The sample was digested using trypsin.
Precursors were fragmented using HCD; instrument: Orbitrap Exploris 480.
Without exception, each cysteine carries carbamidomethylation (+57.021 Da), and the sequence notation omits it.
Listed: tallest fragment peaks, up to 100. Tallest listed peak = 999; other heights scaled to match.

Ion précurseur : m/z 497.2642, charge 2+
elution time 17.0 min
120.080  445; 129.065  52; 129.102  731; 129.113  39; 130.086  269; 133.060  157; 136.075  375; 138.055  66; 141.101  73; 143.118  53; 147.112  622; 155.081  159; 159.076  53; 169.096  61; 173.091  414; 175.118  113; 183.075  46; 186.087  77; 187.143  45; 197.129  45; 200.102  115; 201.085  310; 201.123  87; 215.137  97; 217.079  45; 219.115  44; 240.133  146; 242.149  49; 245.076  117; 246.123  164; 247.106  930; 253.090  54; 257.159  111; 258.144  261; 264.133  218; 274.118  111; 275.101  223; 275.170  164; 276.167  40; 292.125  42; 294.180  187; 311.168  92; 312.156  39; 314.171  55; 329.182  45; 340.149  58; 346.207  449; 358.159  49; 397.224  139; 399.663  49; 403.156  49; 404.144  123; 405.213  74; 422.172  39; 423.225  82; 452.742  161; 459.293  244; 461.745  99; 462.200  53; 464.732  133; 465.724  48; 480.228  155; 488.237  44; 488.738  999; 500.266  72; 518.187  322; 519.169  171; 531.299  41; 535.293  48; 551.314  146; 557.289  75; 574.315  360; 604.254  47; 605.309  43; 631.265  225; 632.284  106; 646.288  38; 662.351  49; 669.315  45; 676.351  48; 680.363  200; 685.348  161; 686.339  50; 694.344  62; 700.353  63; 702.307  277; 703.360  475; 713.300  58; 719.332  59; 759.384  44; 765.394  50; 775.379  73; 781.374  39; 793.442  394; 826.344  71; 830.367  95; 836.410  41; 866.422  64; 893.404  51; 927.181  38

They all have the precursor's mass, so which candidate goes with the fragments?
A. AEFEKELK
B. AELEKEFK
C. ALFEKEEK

The peptide is AELEKEFK (B). Matches among the b and y ions: 5 for A, 12 for B and 3 for C.

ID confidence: secure, 99%
Fragment matches:
y1 147.112
y2 294.180
y3 423.225
y4 551.314
y4++ 276.167
y5 680.363
y6 793.442
y6++ 397.224
y7++ 461.745
b2 201.085
b3 314.171
b6 700.353
y1-H2O 129.102
y1-NH3 130.086
y3-H2O 405.213
y5-H2O 662.351
y7-H2O++ 452.742
b2-H2O 183.075
a2 173.091
imm(F) 120.080